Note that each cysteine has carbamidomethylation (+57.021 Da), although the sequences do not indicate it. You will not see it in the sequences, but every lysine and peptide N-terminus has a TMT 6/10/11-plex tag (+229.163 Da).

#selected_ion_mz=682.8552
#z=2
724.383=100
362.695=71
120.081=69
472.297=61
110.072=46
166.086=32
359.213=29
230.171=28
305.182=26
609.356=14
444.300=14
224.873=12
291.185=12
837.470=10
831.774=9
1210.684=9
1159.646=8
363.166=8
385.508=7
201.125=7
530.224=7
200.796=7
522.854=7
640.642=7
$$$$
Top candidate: EIHDLFQSF, 99%
Modified residues: only the fixed ones
Chemical formula: C61[13C]4H94N13[15N]O18
Mass error: -1.2 ppm
Matched intensity: 81%
Bonds covered: 6 of 8
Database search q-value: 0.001
From protein: AarF domain-containing protein kinase 1 (ADCK1, Q86TW2)
Residues: 148-156
Taxon: Homo sapiens
Observed mass: 1363.696 Da
Order taken from the database: F6-S8
Fragment assignments:
| m/z | ion |
|---|---|
| 110.072 | imm. H |
| 120.081 | imm. F |
| 166.086 | y1 |
| 230.171 | intact tag |
| 359.213 | b1 |
| 362.695 | b4++ |
| 363.166 | y3-H2O |
| 444.300 | a2 |
| 472.297 | b2 |
| 609.356 | b3 |
| 724.383 | b4 |
| 837.470 | b5 |

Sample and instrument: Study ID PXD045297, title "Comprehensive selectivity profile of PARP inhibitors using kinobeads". The sample derives from Homo sapiens. Recorded for this sample: material: lysate mix of HEK293, K-562, HepG2 cells and placenta; method: kinobeads pull-down, TMT labelled. Enzymatic digestion was performed using trypsin.